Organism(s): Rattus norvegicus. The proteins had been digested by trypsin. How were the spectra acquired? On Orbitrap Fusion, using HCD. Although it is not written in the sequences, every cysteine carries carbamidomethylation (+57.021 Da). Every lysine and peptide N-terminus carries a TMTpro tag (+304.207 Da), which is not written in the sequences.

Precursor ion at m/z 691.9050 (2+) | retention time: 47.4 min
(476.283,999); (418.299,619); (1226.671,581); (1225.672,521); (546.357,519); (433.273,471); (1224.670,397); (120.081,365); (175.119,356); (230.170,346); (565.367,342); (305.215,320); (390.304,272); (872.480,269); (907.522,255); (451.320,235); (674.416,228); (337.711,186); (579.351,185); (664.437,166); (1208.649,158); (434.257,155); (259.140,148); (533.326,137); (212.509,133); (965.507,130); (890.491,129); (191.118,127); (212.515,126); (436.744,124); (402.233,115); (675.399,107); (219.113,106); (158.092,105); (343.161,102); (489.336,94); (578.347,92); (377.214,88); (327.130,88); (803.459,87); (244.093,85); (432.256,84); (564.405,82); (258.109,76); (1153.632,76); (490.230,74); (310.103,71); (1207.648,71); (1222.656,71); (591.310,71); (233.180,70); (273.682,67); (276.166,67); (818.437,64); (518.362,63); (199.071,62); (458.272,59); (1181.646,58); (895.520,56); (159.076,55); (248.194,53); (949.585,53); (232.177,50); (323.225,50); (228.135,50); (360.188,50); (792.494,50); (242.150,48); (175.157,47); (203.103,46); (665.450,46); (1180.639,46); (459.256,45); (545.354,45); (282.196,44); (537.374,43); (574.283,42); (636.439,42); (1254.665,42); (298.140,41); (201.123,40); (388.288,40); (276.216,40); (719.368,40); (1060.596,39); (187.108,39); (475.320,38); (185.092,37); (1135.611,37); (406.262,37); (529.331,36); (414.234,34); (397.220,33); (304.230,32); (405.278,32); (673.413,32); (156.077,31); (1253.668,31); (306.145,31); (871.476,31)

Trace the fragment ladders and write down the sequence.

Neutral mass 1381.795 Da (precursor m/z 691.9050, 2+).

y ions: C-terminus first, starting mass water plus a proton (19.018):
y1 175.119: +156.101 = R
y2 276.166: +101.047 = T
y3 377.214: +101.048 = T
y4 476.283: +99.069 = V
y5 591.310: +115.027 = D
y6 719.368: +128.058 = Q
y7 818.437: +99.069 = V
y8 965.507: +147.070 = F
From the end of the y ladder to the whole peptide (MH+): 417.30 = L/I with the terminal +304.21

b ions read from the N-terminal end; the starting point is a proton (1.007):
b1 418.299: +417.292 = L/I with the terminal +304.21
b2 565.367: +147.068 = F
b3 664.437: +99.070 = V
b4 792.494: +128.057 = Q
b5 907.522: +115.028 = D

Match = LFVQDVTTR, mass (calc.) = 1381.789 Da. Telling L from I takes more than these masses.

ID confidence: 0.99
Peak labels: 476.283 -> y4; 418.299 -> b1; 120.081 -> imm F; 175.119 -> y1; 565.367 -> b2; 305.215 -> whole tag; 390.304 -> a1; 907.522 -> b5; 664.437 -> b3; 259.140 -> y2-NH3; 965.507 -> y8; 890.491 -> b5-NH3; 158.092 -> y1-NH3; 343.161 -> internal-VQD; 377.214 -> y3; 490.230 -> internal-FVQD; 591.310 -> y5; 276.166 -> y2; 818.437 -> y7; 458.272 -> y4-H2O; 360.188 -> y6 2+; 792.494 -> b4; 459.256 -> y4-NH3; 537.374 -> a2; 574.283 -> y5-NH3; 636.439 -> a3; 719.368 -> y6